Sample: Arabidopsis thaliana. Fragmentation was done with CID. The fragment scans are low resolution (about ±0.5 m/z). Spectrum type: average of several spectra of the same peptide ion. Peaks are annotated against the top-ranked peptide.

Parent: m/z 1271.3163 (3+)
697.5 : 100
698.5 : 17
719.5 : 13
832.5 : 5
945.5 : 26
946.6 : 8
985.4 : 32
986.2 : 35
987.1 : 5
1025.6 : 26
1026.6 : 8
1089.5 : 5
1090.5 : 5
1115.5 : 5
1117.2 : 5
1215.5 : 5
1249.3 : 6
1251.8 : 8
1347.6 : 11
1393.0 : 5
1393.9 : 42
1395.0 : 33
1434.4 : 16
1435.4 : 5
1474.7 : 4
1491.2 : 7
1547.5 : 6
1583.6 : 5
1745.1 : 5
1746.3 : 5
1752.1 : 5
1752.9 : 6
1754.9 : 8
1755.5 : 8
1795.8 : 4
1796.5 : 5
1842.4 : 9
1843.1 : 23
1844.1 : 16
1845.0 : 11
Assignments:
  697.5 y9++
  1393.9 y9
  1395.0 y9 M+1
  985.4 y14++
  1025.6 y6
  945.5 b6
  1843.1 b15
  1844.1 b15 M+1
  719.5 b4
  946.6 b6 M+1
  1026.6 y6 M+1
  1547.5 y25++
  832.5 b5
Best hit: [iTRAQ8plex]-SLVDLLPEITVVSGDPYNSDPRDPEC[Carbamidomethyl]MGK[iTRAQ8plex], highly likely, 90%
Modifications: an iTRAQ 8-plex tag on the N-terminus, carbamidomethylation on C26 and an iTRAQ 8-plex tag on K29
Elemental formula: C151[13C]14H267N41[15N]2O55S2
Bonds covered: 6 of 28